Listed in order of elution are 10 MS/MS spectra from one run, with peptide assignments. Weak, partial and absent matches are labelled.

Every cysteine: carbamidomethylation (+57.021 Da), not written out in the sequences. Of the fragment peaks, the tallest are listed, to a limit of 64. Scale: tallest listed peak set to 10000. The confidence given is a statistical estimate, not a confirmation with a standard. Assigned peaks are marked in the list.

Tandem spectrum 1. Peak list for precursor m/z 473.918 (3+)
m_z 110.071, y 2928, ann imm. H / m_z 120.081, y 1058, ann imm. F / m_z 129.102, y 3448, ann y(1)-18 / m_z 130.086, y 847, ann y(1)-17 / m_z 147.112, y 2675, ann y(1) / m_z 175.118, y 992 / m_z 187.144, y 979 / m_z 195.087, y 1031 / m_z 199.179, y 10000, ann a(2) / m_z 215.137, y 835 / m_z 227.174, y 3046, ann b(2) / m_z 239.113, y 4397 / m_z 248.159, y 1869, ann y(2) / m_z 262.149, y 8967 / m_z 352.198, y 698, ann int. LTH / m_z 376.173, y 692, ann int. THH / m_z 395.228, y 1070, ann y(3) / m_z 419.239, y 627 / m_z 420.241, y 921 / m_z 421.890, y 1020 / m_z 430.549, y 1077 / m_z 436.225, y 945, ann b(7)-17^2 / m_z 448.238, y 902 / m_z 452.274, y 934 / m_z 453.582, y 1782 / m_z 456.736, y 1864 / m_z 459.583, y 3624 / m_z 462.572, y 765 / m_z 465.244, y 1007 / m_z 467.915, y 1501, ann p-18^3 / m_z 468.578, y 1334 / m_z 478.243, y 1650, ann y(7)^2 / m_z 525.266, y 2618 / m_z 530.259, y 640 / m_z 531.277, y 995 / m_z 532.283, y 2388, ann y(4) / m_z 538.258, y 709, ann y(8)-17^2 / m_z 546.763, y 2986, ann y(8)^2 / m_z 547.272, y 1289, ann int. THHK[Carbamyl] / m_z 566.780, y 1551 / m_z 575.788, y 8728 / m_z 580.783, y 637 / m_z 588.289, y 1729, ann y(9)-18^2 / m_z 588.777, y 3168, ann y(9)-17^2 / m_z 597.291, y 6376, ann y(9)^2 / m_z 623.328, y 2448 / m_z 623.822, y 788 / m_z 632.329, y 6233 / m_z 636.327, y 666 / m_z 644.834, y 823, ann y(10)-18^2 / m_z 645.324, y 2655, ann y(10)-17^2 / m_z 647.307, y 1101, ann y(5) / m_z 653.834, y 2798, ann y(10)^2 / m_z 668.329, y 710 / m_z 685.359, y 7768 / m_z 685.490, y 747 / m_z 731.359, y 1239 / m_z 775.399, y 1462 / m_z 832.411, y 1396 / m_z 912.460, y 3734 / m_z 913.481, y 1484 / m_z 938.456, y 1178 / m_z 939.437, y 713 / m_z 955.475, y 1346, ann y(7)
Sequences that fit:
1) LLTHHK[Carbamyl]DHFTK (prob. 30%)
2) [Carbamyl]-LLTHHKDHFTK (prob. 10%)

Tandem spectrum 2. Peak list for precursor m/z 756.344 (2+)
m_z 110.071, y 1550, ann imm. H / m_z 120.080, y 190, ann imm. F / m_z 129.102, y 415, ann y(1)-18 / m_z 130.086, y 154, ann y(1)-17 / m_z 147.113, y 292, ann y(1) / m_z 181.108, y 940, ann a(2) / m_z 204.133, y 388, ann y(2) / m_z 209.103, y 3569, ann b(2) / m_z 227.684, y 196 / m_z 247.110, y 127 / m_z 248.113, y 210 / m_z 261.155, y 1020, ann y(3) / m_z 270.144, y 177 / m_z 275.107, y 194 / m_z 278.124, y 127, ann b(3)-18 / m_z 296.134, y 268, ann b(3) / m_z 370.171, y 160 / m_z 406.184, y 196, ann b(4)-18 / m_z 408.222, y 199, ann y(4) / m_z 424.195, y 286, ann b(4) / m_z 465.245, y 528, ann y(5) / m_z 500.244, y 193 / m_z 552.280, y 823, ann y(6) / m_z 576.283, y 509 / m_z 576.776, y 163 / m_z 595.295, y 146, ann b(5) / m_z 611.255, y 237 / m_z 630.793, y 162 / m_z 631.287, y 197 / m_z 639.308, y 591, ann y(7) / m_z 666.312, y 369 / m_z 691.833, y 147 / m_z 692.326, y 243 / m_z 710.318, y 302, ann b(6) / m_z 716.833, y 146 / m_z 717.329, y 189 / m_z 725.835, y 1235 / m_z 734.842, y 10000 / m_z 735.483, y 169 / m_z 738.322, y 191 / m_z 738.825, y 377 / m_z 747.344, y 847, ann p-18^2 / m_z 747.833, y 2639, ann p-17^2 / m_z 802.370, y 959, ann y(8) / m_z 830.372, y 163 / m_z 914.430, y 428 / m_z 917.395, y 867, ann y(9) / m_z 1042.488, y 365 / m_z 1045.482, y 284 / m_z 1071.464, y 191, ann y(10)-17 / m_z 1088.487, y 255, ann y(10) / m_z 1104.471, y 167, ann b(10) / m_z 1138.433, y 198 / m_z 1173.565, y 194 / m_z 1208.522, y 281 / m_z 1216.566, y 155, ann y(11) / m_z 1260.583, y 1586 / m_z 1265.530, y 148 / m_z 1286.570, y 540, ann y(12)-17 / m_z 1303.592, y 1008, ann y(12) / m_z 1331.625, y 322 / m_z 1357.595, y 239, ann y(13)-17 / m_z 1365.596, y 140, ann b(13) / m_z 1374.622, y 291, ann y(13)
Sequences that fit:
1) HASQK[Carbamyl]DYSSGFGGK (prob. 90%)
Protein: Src substrate cortactin (CTTN, Q14247)
Position in protein: 148-161
Residues whose order the peaks leave open: none

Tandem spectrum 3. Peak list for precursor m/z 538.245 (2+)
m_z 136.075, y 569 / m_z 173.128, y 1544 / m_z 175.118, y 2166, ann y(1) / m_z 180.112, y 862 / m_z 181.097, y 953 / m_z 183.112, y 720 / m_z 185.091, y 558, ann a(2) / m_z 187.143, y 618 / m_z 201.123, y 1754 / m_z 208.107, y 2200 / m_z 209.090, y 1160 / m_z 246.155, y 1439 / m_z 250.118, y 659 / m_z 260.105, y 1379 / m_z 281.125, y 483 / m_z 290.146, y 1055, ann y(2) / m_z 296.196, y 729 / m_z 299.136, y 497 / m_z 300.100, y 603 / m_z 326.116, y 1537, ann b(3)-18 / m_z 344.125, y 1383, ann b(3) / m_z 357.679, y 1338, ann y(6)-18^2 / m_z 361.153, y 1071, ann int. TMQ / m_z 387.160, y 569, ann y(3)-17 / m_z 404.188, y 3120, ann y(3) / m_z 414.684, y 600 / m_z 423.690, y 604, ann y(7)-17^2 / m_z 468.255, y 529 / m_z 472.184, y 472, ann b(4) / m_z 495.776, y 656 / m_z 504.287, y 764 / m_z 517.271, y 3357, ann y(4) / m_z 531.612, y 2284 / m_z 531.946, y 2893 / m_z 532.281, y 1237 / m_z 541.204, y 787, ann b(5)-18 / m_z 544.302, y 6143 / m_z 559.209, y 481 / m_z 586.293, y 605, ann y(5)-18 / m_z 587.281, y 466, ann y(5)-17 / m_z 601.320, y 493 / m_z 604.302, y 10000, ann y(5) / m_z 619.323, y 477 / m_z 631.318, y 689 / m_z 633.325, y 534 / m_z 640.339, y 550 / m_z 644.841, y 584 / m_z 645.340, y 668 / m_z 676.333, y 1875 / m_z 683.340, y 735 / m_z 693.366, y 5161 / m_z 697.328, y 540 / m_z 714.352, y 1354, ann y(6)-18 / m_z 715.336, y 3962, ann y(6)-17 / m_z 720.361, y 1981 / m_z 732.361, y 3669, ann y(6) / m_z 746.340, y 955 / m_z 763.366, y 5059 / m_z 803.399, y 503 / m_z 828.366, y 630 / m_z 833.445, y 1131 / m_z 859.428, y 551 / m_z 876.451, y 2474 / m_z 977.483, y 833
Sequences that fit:
1) [Glu->pyro-Glu]-ETMQSLNDR (prob. 75%)

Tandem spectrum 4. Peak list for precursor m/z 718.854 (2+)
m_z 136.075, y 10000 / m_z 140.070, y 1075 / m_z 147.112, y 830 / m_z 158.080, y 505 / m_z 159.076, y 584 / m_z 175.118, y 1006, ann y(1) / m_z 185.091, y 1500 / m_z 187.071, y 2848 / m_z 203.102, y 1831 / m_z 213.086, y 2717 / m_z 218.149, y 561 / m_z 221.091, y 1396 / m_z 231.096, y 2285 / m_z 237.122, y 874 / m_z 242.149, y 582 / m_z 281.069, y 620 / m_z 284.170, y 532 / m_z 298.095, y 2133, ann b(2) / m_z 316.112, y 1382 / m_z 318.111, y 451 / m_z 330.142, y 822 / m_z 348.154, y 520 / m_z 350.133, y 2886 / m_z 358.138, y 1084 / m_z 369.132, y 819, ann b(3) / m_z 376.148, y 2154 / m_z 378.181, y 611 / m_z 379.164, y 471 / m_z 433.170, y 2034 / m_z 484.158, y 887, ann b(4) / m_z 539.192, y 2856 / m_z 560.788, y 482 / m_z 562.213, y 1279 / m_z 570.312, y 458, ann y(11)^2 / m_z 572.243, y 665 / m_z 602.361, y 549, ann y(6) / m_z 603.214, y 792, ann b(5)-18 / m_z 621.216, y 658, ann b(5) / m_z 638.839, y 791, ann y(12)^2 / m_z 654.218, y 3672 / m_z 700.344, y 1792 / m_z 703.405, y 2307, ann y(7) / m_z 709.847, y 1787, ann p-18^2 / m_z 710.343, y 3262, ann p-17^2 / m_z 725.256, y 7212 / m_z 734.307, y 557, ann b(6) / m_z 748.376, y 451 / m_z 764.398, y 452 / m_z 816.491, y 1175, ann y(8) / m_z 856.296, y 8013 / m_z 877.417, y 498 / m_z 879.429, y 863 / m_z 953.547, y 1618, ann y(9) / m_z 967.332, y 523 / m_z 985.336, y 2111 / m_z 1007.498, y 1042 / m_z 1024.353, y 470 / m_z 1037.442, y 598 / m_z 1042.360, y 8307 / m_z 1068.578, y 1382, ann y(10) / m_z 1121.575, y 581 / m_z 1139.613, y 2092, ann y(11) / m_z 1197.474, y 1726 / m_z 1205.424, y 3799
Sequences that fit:
1) CHADHITGSGLLR (prob. 99%)
Protein: Persulfide dioxygenase ETHE1, mitochondrial (ETHE1, O95571)
Position in protein: 80-92
Residues whose order the peaks leave open: G8-L12

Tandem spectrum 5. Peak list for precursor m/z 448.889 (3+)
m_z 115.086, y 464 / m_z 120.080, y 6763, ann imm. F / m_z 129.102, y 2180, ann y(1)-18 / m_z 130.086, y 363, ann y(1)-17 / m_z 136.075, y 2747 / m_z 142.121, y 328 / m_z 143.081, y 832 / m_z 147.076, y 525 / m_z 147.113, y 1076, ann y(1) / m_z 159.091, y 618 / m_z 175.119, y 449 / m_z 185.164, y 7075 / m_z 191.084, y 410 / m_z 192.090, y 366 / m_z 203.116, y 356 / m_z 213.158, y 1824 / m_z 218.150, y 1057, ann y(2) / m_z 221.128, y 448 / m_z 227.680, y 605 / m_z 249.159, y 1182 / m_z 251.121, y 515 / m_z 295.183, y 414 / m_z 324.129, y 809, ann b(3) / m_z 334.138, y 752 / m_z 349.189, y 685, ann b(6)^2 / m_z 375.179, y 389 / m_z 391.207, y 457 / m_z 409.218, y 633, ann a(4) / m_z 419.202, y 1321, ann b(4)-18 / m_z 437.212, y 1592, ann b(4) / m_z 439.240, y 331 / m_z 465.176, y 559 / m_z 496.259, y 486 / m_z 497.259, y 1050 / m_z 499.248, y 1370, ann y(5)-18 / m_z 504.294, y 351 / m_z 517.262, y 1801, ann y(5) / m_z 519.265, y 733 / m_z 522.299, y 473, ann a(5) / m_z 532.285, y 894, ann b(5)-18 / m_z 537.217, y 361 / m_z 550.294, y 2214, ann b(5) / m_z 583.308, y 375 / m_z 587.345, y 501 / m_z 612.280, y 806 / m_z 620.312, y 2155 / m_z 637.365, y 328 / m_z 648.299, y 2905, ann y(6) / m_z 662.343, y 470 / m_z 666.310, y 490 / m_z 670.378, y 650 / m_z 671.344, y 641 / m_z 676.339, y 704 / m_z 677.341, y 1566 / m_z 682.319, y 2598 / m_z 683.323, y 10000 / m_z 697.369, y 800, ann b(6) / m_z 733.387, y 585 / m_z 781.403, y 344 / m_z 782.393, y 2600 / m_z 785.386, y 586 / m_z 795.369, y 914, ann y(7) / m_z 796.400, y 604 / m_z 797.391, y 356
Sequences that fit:
1) EHGLIFMET[Dehydrated]SAK (prob. 40%)
2) EHGLIFMETS[Dehydrated]AK (prob. 30%)
3) EHGLIFME[Dehydrated]TSAK (prob. 20%)

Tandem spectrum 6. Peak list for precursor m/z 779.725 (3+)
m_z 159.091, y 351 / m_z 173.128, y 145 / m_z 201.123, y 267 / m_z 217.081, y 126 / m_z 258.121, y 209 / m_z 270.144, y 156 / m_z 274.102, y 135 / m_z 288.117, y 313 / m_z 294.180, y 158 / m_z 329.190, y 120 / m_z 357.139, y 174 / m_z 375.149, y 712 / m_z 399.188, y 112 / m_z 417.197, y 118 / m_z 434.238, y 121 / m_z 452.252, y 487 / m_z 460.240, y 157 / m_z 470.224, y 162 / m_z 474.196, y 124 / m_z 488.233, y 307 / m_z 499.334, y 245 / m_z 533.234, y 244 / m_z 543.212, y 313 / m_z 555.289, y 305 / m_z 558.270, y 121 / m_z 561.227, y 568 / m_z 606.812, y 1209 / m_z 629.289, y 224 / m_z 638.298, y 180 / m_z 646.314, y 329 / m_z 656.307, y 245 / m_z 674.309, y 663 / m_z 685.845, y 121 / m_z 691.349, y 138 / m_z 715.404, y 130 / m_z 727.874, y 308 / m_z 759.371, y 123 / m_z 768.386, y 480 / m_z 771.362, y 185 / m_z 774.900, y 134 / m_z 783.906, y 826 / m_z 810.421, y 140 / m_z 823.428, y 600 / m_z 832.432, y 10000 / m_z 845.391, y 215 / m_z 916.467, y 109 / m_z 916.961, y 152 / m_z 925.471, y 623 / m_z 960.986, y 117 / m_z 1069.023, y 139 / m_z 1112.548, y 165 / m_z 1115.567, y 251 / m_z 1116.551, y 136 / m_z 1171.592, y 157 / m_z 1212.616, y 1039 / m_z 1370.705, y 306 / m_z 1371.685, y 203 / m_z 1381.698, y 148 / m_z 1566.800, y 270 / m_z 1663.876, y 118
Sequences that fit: unassigned

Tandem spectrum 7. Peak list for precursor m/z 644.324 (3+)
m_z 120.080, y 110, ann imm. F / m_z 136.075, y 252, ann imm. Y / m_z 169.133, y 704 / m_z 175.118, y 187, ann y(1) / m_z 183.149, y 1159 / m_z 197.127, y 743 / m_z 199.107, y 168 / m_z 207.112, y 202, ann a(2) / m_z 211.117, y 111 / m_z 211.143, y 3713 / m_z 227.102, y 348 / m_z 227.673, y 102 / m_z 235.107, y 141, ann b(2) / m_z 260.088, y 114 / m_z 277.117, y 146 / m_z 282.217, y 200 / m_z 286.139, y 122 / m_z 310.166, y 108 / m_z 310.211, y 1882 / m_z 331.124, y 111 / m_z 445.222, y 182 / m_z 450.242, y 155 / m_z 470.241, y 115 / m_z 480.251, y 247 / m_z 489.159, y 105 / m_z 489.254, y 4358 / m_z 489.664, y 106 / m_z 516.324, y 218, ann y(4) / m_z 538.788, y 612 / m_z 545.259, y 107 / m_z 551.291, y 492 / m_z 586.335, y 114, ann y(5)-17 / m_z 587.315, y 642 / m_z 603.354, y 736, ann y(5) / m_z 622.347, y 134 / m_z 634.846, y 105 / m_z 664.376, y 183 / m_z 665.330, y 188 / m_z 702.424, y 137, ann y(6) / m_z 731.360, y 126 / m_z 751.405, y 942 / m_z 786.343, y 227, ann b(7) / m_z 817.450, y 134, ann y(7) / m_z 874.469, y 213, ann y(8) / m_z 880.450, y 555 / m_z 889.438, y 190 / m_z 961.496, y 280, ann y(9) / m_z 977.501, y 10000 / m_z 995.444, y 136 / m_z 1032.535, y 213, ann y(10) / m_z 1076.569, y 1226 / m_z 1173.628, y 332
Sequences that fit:
1) YAPSGFYIASGDVSGK[Carbamyl]LR (prob. 40%)

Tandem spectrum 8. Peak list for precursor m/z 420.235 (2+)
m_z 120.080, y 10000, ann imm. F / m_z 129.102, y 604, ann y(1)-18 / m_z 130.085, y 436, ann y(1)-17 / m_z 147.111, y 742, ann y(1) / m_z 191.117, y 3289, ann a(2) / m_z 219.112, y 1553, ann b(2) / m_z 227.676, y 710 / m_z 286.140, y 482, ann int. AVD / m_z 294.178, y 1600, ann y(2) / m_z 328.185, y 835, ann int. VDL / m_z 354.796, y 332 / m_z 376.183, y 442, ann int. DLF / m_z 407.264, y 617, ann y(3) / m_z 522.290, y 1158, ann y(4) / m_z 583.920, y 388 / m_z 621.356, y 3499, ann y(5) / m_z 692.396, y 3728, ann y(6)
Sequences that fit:
1) FAVDLFK (prob. 99%)
Protein: Serpin B5 (SERPINB5, P36952)
Position in protein: 11-17
Residues whose order the peaks leave open: none

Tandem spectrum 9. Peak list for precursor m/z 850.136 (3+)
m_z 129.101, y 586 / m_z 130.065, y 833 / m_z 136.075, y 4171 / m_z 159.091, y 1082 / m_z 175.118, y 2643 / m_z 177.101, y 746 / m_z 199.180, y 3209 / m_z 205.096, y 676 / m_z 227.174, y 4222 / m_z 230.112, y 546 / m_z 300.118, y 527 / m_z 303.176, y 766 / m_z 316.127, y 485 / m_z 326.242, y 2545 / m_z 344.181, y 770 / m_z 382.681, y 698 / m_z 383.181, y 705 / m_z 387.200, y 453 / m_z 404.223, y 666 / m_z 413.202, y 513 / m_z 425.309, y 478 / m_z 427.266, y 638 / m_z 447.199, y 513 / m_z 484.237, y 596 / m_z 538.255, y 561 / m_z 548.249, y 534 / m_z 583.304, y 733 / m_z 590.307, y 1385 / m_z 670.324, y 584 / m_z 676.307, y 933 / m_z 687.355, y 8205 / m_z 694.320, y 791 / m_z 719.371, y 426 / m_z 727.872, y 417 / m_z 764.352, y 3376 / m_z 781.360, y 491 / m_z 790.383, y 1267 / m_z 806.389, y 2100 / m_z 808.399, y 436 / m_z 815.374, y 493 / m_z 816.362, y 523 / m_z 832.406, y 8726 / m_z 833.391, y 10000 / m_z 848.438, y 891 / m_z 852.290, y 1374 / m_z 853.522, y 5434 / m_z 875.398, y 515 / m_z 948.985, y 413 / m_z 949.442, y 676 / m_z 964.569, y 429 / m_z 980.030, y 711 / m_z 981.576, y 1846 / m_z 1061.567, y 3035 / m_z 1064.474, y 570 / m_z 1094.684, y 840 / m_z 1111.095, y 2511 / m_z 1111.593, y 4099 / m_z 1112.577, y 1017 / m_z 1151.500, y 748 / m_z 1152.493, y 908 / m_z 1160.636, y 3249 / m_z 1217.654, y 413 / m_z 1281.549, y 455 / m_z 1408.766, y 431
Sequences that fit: no confident match

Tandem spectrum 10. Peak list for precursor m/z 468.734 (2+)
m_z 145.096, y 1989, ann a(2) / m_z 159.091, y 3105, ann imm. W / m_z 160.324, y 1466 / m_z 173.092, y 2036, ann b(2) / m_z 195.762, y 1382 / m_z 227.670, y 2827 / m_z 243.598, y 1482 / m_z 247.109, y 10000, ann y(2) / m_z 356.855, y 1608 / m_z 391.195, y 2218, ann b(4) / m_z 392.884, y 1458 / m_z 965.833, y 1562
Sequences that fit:
1) TAAFIWPM (prob. 65%)

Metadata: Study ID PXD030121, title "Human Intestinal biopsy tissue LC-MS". Taxon: Homo sapiens. Recorded for this sample: material: colon biopsy tissue; clinical group: severe ulcerative colitis; treatment: none (no infliximab history). The protein sample was treated with trypsin for digestion. The measurements used Orbitrap Exploris 480 as the mass spectrometer and HCD for fragmentation.